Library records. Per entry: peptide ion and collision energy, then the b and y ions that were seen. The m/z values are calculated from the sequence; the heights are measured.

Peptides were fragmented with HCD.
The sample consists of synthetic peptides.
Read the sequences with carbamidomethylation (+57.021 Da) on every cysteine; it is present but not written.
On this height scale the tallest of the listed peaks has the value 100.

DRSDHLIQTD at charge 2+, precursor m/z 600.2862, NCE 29
134.04(10) y1;235.09(20) y2;306.13(11) b5(2+);362.67(76) b6(2+);363.15(16) y3;419.21(27) b7(2+)
474.19(13) b4;483.24(100) b8(2+);533.77(21) b9(2+);611.25(41) b5;724.34(40) b6;837.42(88) b7
965.48(13) b8

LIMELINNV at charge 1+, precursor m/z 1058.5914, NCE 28
227.18(17) b2;346.17(12) y3;358.22(13) b3;459.26(20) y4;487.26(100) b4;572.34(30) y5
600.34(89) b5;713.43(26) b6

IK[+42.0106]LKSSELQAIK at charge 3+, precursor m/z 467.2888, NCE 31
147.11(63) y1;260.20(27) y2;284.20(70) b2;331.23(23) y3;397.28(17) b3;414.74(6) b7(2+)
459.29(25) y4;502.29(20) y9(2+);535.32(16) b9(2+);558.83(17) y10(2+);572.38(37) y5;643.89(100) y11(2+)
701.42(7) y6;788.45(17) y7;828.48(23) b7;875.48(55) y8;1003.58(17) y9

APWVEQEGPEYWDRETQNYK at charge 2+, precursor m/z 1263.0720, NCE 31
147.11(8) y1;169.10(28) b2;310.18(28) y2;355.18(100) b3;424.22(42) y3;454.24(53) b4
552.28(8) y4;583.29(46) b5;653.33(19) y5;711.35(31) b6;840.39(52) b7;897.41(20) b8
938.47(56) y7;971.93(19) y15(2+);1036.45(21) y16(2+);1053.50(18) y8;1085.99(28) y17(2+);1108.49(9) b18(2+)
1179.03(24) y18(2+);1190.02(16) b19(2+);1227.55(29) y19(2+);1239.58(18) y9;1402.64(17) y10;1685.76(18) y13
1814.80(6) y14

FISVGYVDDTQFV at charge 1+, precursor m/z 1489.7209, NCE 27
667.34(100) b6;766.41(100) b7;823.38(64) y7;881.44(70) b8;996.47(80) b9;1043.47(84) y9
1097.52(57) b10;1142.54(49) y10;1225.57(78) b11;1372.64(64) b12

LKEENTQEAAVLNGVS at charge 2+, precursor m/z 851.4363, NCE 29
205.12(7) y2;242.19(7) b2;376.18(7) y4;489.27(14) y5;500.27(6) b4;522.25(7) b9(2+)
557.77(13) b10(2+);588.34(6) y6;607.31(15) b11(2+);614.31(5) b5;663.85(5) b12(2+);720.87(6) b13(2+)
749.38(100) b14(2+);843.42(14) b7;972.46(20) b8;1043.50(20) b9;1114.54(60) b10;1213.61(73) b11
1326.69(29) b12;1497.75(10) b14

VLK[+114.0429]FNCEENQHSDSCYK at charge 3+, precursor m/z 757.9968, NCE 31
147.11(12) y1;213.16(9) b2;310.18(11) y2;448.68(6) y7(2+);455.30(37) b3;470.21(4) y3
557.24(20) y4;569.73(4) y9(2+);602.37(5) b4;634.25(5) y10(2+);672.27(10) y5;698.78(7) y11(2+)
759.30(30) y6;778.79(19) y12(2+);835.81(48) y13(2+);858.38(3) b13(2+);896.36(25) y7;909.35(100) y14(2+)
1024.42(5) y8;1030.42(53) y15(2+);1086.96(5) y16(2+);1138.46(8) y9;1267.50(5) y10;1396.54(2) y11

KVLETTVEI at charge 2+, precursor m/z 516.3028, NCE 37
132.10(100) y1;228.17(6) b2;261.14(9) y2;286.18(1) b5(2+);341.25(12) b3;470.30(16) b4
571.34(10) b5;672.39(36) b6;771.46(22) b7;900.50(7) b8